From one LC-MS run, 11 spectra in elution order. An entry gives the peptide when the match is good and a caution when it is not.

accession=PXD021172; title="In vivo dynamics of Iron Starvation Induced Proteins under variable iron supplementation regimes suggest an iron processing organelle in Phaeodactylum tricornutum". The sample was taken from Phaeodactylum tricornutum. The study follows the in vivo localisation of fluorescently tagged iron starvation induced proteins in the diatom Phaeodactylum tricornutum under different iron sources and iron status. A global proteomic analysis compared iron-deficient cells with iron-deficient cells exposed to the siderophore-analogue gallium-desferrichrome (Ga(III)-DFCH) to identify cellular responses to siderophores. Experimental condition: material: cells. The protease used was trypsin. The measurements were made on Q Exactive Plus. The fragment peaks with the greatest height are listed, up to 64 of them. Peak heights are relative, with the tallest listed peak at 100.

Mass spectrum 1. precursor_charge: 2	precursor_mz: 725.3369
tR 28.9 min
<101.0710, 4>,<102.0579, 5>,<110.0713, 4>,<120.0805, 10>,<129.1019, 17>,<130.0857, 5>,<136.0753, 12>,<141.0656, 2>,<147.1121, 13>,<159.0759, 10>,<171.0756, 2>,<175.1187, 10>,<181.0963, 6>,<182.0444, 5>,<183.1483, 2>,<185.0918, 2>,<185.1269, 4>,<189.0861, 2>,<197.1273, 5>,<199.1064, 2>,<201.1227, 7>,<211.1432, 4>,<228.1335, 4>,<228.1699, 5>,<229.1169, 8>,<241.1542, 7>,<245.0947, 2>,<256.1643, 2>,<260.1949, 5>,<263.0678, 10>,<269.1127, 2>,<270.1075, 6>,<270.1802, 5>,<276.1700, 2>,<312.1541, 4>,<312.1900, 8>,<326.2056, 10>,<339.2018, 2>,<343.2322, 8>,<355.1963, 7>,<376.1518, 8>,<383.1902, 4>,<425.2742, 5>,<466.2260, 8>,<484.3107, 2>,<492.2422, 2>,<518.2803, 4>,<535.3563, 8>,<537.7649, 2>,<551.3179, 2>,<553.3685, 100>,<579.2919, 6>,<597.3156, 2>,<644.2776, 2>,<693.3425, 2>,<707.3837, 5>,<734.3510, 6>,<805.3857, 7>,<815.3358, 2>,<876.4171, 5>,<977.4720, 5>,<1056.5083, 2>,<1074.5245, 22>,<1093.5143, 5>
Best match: IDM[+15.9949]PTAASEEELK
Conf.: high
Intensity explained: 27% | Bonds covered: 9 of 12 | Taxon: Phaeodactylum tricornutum | Order taken from the database: I1-D2, S8-E9
Peaks accounted for: 129.1019 y1-H2O, 130.0857 y1-NH3, 147.1121 y1, 201.1227 a2, 229.1169 b2, 260.1949 y2, 312.1541 b3-CH4SO, 376.1518 b3, 518.2803 y4, 537.7649 y10^2+, 693.3425 prec-CH4SO^2+, 734.3510 y6, 805.3857 y7, 876.4171 y8, 977.4720 y9, 1056.5083 y10-H2O, 1074.5245 y10

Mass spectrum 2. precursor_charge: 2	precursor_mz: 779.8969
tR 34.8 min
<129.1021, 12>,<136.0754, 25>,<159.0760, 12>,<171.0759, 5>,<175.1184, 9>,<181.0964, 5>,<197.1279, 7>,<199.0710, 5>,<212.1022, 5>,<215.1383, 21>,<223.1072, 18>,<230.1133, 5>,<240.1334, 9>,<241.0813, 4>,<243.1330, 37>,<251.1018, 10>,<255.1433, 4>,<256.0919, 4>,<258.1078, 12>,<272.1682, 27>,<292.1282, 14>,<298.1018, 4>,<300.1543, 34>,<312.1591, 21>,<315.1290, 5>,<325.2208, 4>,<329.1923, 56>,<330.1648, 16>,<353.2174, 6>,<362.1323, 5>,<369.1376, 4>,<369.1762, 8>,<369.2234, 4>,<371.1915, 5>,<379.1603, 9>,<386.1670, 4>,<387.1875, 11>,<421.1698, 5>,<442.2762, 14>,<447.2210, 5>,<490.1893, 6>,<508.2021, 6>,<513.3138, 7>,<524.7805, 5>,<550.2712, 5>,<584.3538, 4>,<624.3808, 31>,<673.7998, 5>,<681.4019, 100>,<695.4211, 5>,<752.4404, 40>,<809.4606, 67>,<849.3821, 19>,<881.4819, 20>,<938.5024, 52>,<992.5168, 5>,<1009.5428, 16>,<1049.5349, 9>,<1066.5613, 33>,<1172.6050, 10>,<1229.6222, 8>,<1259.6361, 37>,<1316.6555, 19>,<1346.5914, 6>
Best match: no peptide assigned

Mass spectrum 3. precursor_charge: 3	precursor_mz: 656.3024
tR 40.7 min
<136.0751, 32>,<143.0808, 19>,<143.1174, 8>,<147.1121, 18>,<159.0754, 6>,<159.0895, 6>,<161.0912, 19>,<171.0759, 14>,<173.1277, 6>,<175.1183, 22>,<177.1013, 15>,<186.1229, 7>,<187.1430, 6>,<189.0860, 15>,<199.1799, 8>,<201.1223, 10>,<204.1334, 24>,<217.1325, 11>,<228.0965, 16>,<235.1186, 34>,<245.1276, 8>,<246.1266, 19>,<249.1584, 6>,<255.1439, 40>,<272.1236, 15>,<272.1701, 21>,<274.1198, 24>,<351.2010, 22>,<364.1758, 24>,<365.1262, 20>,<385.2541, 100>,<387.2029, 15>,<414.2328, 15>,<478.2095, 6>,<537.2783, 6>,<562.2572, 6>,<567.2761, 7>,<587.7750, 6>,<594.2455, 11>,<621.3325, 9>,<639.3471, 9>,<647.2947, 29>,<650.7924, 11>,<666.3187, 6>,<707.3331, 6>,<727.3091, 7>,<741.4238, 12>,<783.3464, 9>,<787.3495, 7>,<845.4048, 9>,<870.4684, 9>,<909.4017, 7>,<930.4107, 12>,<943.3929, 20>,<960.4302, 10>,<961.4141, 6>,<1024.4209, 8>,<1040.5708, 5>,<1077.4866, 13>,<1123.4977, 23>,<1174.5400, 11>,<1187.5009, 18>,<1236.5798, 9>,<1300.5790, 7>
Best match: STGFC[+57.0215]LIYDNEESM[+15.9949]RK with an M+1 precursor
Conf.: high
Intensity explained: 31% | Bonds covered: 10 of 15 | Taxon: Phaeodactylum tricornutum | Order taken from the database: S1-T2, G3-F4, N10-E11, S13-R15
Peaks accounted for: 136.0751 imm Y, 147.1121 y1, 161.0912 a2, 171.0759 b2-H2O, 189.0860 b2, 228.0965 b3-H2O, 365.1262 internal-GFC[+57.0215], 387.2029 internal-C[+57.0215]LI, 478.2095 internal-GFC[+57.0215]L, 537.2783 y4, 594.2455 y9^2+, 650.7924 y10^2+, 666.3187 y5, 707.3331 y11^2+, 787.3495 y12^2+, 845.4048 y7-CH4SO, 909.4017 y7, 960.4302 y8-CH4SO, 1024.4209 y8, 1123.4977 y9-CH4SO, 1187.5009 y9, 1236.5798 y10-CH4SO, 1300.5790 y10

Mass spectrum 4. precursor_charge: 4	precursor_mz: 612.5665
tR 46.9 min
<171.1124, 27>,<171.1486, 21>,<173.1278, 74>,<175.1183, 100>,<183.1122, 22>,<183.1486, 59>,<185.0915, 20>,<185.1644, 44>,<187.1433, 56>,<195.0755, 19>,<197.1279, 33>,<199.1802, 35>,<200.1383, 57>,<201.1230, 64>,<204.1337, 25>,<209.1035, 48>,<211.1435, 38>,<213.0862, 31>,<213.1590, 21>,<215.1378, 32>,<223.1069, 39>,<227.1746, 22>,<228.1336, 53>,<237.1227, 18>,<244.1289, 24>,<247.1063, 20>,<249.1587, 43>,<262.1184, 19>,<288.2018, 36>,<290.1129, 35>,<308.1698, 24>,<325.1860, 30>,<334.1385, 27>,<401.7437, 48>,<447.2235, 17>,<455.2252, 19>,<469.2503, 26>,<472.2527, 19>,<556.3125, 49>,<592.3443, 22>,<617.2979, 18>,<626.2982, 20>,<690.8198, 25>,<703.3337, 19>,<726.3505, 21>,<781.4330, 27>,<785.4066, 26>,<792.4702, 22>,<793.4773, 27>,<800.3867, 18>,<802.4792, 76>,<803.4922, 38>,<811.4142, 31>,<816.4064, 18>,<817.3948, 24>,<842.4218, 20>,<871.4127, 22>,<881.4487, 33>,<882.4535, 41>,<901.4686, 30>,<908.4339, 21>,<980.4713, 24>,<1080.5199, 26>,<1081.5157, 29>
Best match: HAVVKDQNTEEEYTPLNFLAK with an M+1 precursor
Conf.: moderate
Peaks accounted for: 200.1383 y2-H2O, 201.1230 y2-NH3, 209.1035 b2, 308.1698 b3, 401.7437 y7^2+, 592.3443 y5, 617.2979 b11-H2O^2+, 626.2982 b11^2+, 690.8198 b12^2+, 802.4792 y7, 871.4127 b15^2+

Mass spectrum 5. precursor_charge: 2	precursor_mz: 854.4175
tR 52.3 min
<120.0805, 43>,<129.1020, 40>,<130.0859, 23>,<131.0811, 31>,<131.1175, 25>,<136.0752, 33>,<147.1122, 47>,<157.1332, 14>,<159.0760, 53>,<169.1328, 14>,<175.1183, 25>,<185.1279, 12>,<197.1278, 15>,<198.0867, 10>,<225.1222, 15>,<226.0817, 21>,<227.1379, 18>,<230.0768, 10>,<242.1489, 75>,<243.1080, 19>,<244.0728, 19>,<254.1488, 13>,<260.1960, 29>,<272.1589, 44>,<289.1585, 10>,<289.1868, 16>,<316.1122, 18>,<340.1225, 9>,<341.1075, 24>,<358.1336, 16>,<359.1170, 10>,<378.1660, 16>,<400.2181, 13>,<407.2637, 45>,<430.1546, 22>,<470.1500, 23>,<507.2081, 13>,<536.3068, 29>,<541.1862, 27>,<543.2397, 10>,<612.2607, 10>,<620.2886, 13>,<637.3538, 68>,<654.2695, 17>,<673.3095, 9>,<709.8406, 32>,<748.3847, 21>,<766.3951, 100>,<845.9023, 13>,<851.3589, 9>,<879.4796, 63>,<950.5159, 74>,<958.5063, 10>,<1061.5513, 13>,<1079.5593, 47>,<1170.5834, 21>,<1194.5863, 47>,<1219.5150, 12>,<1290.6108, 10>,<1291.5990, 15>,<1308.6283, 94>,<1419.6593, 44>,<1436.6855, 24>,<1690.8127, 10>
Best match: SAIQNDEAIETEFIK
Conf.: high
Intensity explained: 77% | Bonds covered: 13 of 14 | Taxon: Phaeodactylum tricornutum | Order taken from the database: S1-A2
Peaks accounted for: 120.0805 imm F, 129.1020 y1-H2O, 130.0859 y1-NH3, 131.0811 a2, 147.1122 y1, 157.1332 internal-AI-CO, 159.0760 b2, 185.1279 internal-AI, 230.0768 internal-ND, 242.1489 internal-IQ, 243.1080 internal-QN, 254.1488 b3-H2O, 260.1960 y2, 272.1589 b3, 316.1122 internal-DEA, 341.1075 internal-NDE-H2O, 358.1336 internal-QND, 359.1170 internal-NDE, 378.1660 internal-TEF, 400.2181 b4, 407.2637 y3, 430.1546 internal-NDEA, 507.2081 internal-ETEF, 536.3068 y4, 612.2607 b6-NH3, 637.3538 y5, 709.8406 y12-H2O^2+, 748.3847 y6-H2O, 766.3951 y6, 845.9023 prec-NH3^2+, 879.4796 y7, 950.5159 y8, 1061.5513 y9-H2O, 1079.5593 y9, 1194.5863 y10, 1290.6108 y11-H2O, 1291.5990 y11-NH3, 1308.6283 y11, 1419.6593 y12-NH3, 1436.6855 y12

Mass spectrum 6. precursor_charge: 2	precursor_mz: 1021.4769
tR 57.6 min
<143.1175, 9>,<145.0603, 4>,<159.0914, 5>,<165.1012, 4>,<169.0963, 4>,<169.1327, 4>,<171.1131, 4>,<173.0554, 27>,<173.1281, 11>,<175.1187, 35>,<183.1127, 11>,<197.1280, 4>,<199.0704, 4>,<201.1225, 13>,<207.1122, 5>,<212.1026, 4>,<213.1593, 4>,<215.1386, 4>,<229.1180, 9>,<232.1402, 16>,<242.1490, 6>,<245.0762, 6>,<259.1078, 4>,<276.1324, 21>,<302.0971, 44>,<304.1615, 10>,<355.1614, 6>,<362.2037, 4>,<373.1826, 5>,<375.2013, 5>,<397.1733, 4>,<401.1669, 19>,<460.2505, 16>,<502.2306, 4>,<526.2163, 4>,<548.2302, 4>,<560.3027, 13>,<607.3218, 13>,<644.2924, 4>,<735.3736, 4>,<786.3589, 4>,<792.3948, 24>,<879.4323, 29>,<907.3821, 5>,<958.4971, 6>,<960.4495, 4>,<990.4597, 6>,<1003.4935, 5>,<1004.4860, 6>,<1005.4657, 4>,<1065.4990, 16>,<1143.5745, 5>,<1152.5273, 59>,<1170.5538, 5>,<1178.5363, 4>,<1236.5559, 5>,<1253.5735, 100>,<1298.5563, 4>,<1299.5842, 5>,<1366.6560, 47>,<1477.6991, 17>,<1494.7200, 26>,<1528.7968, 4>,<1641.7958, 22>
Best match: GDEVFQLTSE[+57.0215]SGQFGVER
Conf.: high
Intensity explained: 75% | Bonds covered: 15 of 17 | Taxon: Phaeodactylum tricornutum | Order taken from the database: G1-D2, G15-V16
Peaks accounted for: 145.0603 a2, 173.0554 b2, 175.1187 y1, 197.1280 internal-LT-H2O, 201.1225 internal-EV-CO, 215.1386 internal-LT, 229.1180 internal-EV, 242.1490 internal-QL, 245.0762 internal-DE, 276.1324 internal-FQ, 302.0971 b3, 304.1615 y2, 375.2013 internal-VFQ, 401.1669 b4, 460.2505 y4, 548.2302 b5, 607.3218 y5, 735.3736 y6, 792.3948 y7, 879.4323 y8, 1065.4990 y9, 1152.5273 y10, 1236.5559 y11-NH3, 1253.5735 y11, 1366.6560 y12, 1477.6991 y13-NH3, 1494.7200 y13, 1641.7958 y14

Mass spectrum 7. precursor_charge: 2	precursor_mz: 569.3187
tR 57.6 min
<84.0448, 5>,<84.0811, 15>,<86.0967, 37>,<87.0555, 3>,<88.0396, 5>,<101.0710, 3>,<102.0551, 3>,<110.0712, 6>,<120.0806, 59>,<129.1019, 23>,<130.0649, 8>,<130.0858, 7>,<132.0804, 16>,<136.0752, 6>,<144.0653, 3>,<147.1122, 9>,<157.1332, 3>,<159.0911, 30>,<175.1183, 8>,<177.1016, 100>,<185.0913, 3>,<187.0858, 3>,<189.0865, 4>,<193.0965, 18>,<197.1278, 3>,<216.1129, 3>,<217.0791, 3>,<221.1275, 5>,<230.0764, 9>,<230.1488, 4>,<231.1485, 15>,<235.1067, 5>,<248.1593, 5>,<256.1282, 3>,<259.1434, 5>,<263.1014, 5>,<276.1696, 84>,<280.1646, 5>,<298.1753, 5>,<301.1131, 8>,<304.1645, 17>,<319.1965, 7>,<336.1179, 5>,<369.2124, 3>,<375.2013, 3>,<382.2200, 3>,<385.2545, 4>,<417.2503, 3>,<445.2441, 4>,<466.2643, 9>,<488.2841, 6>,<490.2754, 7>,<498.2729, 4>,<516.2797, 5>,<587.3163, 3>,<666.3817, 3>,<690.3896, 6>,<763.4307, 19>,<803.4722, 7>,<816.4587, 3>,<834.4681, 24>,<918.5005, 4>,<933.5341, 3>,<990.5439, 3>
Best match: [+57.0215]-FVAPSLFATK
Conf.: moderate
Peaks accounted for: 84.0811 imm K-NH3, 86.0967 imm L/I, 120.0806 imm F, 129.1019 y1-H2O, 130.0858 y1-NH3, 147.1122 y1, 177.1016 a1, 185.0913 internal-PS, 230.1488 y2-H2O, 248.1593 y2, 256.1282 internal-APS, 276.1696 a2, 280.1646 internal-PSL-H2O, 298.1753 internal-PSL, 304.1645 b2, 319.1965 y3, 369.2124 internal-APSL, 375.2013 b3, 382.2200 y7^2+, 445.2441 internal-PSLF, 466.2643 y4, 516.2797 internal-PSLFA, 666.3817 y6, 763.4307 y7, 816.4587 y8-H2O, 834.4681 y8, 933.5341 y9

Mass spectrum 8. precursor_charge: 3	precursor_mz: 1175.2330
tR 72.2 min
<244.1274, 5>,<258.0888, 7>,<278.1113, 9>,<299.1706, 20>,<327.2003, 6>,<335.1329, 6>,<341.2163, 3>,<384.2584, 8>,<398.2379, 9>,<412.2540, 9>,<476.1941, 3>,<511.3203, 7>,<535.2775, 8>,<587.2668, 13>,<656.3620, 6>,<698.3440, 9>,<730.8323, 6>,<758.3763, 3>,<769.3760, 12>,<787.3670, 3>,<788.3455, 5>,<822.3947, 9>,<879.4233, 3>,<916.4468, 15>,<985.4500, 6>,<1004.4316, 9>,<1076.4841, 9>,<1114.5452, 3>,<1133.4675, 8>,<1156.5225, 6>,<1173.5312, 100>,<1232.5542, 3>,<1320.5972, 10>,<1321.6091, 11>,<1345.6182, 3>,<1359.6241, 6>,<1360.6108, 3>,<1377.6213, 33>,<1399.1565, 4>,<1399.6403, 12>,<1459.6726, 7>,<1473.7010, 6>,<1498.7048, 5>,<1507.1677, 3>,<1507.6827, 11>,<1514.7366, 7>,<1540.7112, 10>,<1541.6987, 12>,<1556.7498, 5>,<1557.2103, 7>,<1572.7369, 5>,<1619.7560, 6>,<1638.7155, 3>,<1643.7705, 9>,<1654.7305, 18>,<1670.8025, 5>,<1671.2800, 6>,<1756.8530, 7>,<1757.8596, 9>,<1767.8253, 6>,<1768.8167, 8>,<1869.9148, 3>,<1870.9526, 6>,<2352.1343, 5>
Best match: AIGGLVTDGSVRD[+57.0215]TDEIINYGFPC[+57.0215]FAYSTTAR
Conf.: very low
Next best: AIGGLVTDGSVRDTD[+57.0215]EIINYGFPC[+57.0215]FAYSTTAR - very low; AIGGLVTD[+57.0215]GSVRDTDEIINYGFPC[+57.0215]FAYSTTAR - very low
The site of the modification is ambiguous.
Peaks accounted for, assuming the first: 244.1274 internal-GSV, 258.0888 internal-PC[+57.0215], 278.1113 internal-NY, 299.1706 b4, 327.2003 internal-GGLV, 335.1329 internal-NYG, 341.2163 internal-IIN, 384.2584 a5, 412.2540 b5, 476.1941 internal-PC[+57.0215]FA, 511.3203 b6, 535.2775 y5, 587.2668 y10^2+, 698.3440 y6, 769.3760 y7, 822.3947 b16^2+, 916.4468 y8, 1076.4841 y9, 1156.5225 y10-NH3, 1173.5312 y10, 1320.5972 y11, 1321.6091 y11 isotope, 1359.6241 y12-H2O, 1360.6108 y12-NH3, 1377.6213 y12, 1399.1565 y24^2+, 1507.1677 y26^2+, 1514.7366 b15, 1540.7112 y13, 1643.7705 b16, 1654.7305 y14, 1756.8530 b17, 1757.8596 b17 isotope, 1767.8253 y15, 1768.8167 y15 isotope

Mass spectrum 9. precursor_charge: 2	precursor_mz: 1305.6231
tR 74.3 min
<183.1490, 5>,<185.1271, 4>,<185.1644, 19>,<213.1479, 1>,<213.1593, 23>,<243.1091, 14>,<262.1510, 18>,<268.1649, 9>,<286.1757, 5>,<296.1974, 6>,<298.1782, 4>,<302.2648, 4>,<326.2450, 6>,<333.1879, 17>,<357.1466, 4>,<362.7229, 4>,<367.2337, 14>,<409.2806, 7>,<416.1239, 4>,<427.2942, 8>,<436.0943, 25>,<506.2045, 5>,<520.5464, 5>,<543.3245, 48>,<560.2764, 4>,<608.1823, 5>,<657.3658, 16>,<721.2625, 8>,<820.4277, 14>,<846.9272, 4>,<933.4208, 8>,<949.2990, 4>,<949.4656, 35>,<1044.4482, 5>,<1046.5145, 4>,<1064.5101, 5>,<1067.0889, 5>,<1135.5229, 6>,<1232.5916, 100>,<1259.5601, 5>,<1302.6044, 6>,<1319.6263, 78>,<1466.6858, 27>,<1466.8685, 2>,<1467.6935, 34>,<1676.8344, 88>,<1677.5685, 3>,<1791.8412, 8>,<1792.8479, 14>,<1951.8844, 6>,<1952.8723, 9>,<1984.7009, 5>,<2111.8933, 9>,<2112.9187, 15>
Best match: LVLTAC[+57.0215]C[+57.0215]DPLFSPADEYNPLASR with an M+1 precursor
Conf.: very high
Intensity explained: 83% | Bonds covered: 18 of 22 | Taxon: Phaeodactylum tricornutum | Order taken from the database: L1-V2, P9-L10, P19-L20, S22-R23
Peaks accounted for: 185.1271 internal-LA, 185.1644 a2, 213.1593 b2, 262.1510 y2, 268.1649 internal-LTA-H2O, 286.1757 internal-LTA, 326.2450 b3, 333.1879 y3, 409.2806 b4-H2O, 427.2942 b4, 436.0943 internal-C[+57.0215]C[+57.0215]D, 543.3245 y5, 657.3658 y6, 820.4277 y7, 933.4208 b8, 949.4656 y8, 1064.5101 y9, 1135.5229 y10, 1232.5916 y11, 1302.6044 y12-NH3, 1319.6263 y12, 1466.6858 y13, 1467.6935 y13 isotope, 1676.8344 y15, 1791.8412 y16, 1792.8479 y16 isotope, 1951.8844 y17, 1952.8723 b17, 2111.8933 y18

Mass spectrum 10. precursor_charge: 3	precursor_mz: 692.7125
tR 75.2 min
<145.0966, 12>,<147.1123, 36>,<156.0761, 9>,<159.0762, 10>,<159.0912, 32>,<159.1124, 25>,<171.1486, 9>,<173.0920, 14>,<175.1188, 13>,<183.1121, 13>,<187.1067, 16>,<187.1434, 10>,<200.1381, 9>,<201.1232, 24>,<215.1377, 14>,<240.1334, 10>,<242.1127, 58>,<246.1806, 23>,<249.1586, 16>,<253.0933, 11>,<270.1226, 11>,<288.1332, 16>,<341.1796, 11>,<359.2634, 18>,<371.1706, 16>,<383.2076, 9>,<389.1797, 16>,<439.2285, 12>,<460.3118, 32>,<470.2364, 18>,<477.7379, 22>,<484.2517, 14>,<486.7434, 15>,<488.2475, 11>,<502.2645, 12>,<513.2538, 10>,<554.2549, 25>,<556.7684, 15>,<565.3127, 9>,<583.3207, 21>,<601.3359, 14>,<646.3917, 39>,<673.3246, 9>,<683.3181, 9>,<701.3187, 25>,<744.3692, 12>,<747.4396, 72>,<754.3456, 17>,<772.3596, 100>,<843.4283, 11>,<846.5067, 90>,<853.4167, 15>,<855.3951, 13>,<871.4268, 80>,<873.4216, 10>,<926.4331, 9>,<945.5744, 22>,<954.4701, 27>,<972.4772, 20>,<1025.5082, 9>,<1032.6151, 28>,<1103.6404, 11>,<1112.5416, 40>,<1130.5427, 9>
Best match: TSIHDFAVTASVVTWTLVK with an M+1 precursor
Conf.: very high
Intensity explained: 82% | Bonds covered: 15 of 18 | Taxon: Phaeodactylum tricornutum | Order taken from the database: T1-H4
Peaks accounted for: 145.0966 internal-TA-CO, 147.1123 y1, 159.0762 internal-AS, 159.0912 imm W, 159.1124 internal-SV-CO, 173.0920 internal-TA, 183.1121 internal-SI-H2O, 187.1067 internal-SV, 187.1434 internal-TL-CO, 201.1232 internal-SI, 215.1377 internal-TL, 246.1806 y2, 253.0933 internal-HD, 270.1226 internal-TW-H2O, 288.1332 internal-TW, 359.2634 y3, 371.1706 internal-TWT-H2O, 389.1797 internal-TWT, 439.2285 b4, 460.3118 y4, 477.7379 b9-H2O^2+, 486.7434 b9^2+, 488.2475 internal-VTWT, 502.2645 internal-TWTL, 513.2538 b10-H2O^2+, 554.2549 b5, 556.7684 b11-H2O^2+, 646.3917 y5, 673.3246 a6, 683.3181 b6-H2O, 701.3187 b6, 744.3692 a7, 747.4396 y6, 754.3456 b7-H2O, 772.3596 b7, 843.4283 a8, 846.5067 y7, 853.4167 b8-H2O, 871.4268 b8, 945.5744 y8, 954.4701 b9-H2O, 972.4772 b9, 1025.5082 b10-H2O, 1032.6151 y9, 1103.6404 y10, 1112.5416 b11-H2O, 1130.5427 b11

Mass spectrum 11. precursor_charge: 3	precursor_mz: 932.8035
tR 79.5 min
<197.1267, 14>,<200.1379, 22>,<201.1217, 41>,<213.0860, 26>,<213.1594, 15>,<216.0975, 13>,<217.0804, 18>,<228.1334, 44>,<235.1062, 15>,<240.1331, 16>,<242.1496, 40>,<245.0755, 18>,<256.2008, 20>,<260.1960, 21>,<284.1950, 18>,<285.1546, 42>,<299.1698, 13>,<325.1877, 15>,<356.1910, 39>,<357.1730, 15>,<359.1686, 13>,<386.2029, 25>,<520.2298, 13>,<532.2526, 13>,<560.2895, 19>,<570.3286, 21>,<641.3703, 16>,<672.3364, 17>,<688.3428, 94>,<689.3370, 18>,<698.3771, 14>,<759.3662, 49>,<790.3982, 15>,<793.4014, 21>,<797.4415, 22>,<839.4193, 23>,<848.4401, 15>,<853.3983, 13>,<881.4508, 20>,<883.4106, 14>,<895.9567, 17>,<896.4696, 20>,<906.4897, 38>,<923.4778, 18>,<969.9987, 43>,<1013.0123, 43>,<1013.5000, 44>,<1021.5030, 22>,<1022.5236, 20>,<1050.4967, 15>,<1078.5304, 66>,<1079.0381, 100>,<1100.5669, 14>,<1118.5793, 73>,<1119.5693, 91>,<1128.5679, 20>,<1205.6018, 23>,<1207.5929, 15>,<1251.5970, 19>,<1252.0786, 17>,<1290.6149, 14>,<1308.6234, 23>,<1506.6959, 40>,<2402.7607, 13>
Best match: LGGSALAQVYSQIGDESPDIDDFGVLK with an M+2 precursor
Conf.: high
Intensity explained: 25% | Bonds covered: 12 of 26 | Taxon: Phaeodactylum tricornutum | Order taken from the database: L1-G3, S4-A5, L6-A7, Y10-I13, G14-E16, D21-V25, L26-K27
Peaks accounted for: 200.1379 a3, 216.0975 internal-GSA, 228.1334 b3, 260.1960 y2, 299.1698 internal-AQV, 386.2029 b5, 570.3286 b7, 698.3771 b8, 793.4014 y7, 797.4415 b9, 906.4897 y8, 1021.5030 y9, 1100.5669 y10-H2O, 1118.5793 y10, 1205.6018 y11, 1506.6959 y14